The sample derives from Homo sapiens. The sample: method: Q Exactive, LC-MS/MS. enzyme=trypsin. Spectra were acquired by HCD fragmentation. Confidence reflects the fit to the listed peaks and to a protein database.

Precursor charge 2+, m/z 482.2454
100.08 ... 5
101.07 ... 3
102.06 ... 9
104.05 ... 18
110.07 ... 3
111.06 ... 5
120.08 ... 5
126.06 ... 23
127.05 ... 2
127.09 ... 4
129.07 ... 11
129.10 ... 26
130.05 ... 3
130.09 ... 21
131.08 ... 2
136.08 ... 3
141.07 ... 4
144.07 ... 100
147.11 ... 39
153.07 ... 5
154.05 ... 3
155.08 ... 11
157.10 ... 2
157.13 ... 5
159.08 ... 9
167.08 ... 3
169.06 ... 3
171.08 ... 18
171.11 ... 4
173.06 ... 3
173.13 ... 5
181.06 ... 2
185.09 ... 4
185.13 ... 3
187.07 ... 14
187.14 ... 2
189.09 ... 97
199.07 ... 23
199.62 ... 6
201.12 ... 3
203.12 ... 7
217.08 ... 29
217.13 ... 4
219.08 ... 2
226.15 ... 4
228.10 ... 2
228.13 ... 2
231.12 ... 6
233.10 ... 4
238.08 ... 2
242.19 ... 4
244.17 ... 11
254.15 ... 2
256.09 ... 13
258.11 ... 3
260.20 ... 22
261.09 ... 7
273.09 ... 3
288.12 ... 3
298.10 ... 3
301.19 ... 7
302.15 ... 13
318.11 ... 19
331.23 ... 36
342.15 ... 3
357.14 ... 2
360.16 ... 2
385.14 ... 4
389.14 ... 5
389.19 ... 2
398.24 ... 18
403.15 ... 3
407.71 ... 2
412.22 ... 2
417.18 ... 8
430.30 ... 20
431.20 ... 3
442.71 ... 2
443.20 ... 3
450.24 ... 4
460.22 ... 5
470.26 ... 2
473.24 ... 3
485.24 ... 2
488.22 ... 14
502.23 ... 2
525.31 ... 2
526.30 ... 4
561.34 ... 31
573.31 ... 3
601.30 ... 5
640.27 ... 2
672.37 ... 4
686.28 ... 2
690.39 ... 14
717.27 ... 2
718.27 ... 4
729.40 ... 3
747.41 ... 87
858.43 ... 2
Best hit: DTGEMVALK - confident
Bonds covered: 7 of 8
Precursor neutral mass: 962.476 Da
Residues the ladder does not order: D1-T2
Annotated peaks: 189.09 (a2) | 747.41 (y7) | 147.11 (y1) | 331.23 (y3) | 561.34 (y5) | 217.08 (b2) | 129.10 (y1-H2O) | 199.07 (b2-H2O) | 260.20 (y2) | 130.09 (y1-NH3) | 430.30 (y4) | 318.11 (internal-GEM) | 104.05 (imm. M) | 187.07 (internal-GE) | 690.39 (y6) | 256.09 (b3-H2O) | 302.15 (internal-MVA) | 159.08 (internal-TG) | 102.06 (imm. E) | 417.18 (internal-GEMV) | 203.12 (internal-MV-CO) | 261.09 (internal-EM) | 231.12 (internal-MV) | 157.13 (internal-AL-CO) | 141.07 (internal-TG-H2O) | 233.10 (internal-EM-CO) | 385.14 (b4-H2O) | 672.37 (y6-H2O) | 171.11 (internal-VA) | 242.19 (y2-H2O) | 288.12 (internal-TGE) | 403.15 (b4) | 185.13 (internal-AL) | 729.40 (y7-H2O) | 431.20 (internal-EMVA) | 473.24 (p-H2O++) | 342.15 (internal-EMV-H2O) | 169.06 (internal-GE-H2O) | 131.08 (internal-TG-CO) | 360.16 (internal-EMV) | 686.28 (b7-H2O)